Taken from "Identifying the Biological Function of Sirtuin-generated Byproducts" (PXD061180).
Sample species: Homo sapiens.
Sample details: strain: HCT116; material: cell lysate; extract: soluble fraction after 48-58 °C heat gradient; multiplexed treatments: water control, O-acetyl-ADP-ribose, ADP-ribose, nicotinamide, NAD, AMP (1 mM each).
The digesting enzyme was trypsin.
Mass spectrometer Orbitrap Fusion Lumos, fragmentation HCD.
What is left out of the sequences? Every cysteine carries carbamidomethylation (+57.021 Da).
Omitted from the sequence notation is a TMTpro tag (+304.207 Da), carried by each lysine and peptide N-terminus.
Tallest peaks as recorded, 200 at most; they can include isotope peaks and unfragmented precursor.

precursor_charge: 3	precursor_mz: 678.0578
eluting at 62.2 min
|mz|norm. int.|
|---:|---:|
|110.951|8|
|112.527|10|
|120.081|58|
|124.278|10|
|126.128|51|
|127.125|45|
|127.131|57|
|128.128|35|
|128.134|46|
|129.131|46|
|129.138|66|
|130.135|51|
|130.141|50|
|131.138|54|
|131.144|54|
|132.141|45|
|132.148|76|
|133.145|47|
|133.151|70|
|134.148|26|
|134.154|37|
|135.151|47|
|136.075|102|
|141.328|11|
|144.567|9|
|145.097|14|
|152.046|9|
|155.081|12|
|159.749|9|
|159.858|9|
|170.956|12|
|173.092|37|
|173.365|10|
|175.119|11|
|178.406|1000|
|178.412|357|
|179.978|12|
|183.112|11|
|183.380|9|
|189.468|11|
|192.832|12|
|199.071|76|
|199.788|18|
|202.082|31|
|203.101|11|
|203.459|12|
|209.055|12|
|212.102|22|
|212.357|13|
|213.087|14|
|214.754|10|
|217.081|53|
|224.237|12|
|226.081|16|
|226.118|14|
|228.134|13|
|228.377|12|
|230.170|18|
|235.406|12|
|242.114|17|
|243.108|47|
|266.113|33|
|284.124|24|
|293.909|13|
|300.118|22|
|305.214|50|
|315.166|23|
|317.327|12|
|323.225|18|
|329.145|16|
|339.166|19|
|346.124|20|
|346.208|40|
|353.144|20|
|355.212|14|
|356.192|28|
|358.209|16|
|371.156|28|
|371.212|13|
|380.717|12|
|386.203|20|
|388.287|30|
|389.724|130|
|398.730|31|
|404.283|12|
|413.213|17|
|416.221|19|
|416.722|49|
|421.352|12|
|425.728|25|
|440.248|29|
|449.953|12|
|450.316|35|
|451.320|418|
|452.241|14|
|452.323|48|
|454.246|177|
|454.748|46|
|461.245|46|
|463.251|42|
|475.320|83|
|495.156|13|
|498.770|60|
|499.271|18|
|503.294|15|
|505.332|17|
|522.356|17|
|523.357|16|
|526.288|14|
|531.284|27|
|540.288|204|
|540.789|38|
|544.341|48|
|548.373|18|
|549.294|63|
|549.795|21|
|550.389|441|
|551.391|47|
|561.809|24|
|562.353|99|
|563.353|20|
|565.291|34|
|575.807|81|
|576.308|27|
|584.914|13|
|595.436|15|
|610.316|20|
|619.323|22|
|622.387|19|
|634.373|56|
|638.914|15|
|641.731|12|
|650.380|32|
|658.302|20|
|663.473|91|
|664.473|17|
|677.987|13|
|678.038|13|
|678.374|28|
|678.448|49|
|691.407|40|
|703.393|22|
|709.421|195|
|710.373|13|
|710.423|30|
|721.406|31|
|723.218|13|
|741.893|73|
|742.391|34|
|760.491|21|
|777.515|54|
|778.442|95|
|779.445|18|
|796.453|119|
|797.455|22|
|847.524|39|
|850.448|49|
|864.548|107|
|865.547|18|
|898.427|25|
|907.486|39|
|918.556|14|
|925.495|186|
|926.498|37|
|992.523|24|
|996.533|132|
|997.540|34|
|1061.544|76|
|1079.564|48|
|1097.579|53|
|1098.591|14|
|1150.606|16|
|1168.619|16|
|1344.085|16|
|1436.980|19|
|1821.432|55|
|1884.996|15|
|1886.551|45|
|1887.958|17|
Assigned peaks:
451.320: y1 +K
550.389: y2 +V
663.473: y3 +L
777.515: y4 +N
864.548: y5 +S
475.320: b2 +GL
562.353: b3 +S
709.421: b4 +F
796.453: b5 +S
925.495: b6 +E
996.533: b7 +A
1097.579: b8 +T
1168.619: b9 +A
760.491: y4-NH3
847.524: y5-NH3
918.556: y6-NH3
544.341: b3-H2O
691.407: b4-H2O
778.442: b5-H2O
907.486: b6-H2O
1079.564: b8-H2O
1150.606: b9-H2O
315.166: internal SNL
386.203: internal ASNL
120.081: immonium F
305.214: intact tag
126.128: tag reporter
127.125: tag reporter
127.131: tag reporter
128.128: tag reporter
128.134: tag reporter
129.131: tag reporter
129.138: tag reporter
130.135: tag reporter
130.141: tag reporter
131.138: tag reporter
131.144: tag reporter
132.141: tag reporter
132.148: tag reporter
133.145: tag reporter
133.151: tag reporter
134.148: tag reporter
134.154: tag reporter
135.151: tag reporter
452.323: y1 13C
551.391: y2 13C
563.353: b3 13C
664.473: y3 13C
710.423: b4 13C
779.445: b5-H2O 13C
797.455: b5 13C
865.547: y5 13C
926.498: b6 13C
997.540: b7 13C
1098.591: b8 13C
Candidates:
1. GLSFSEATASNLVK [99%]
PTMs: only the fixed ones | Bonds covered: 12 of 13 | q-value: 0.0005 | Source protein: Gamma-adducin (ADD3, Q9UEY8) | Taxon: Homo sapiens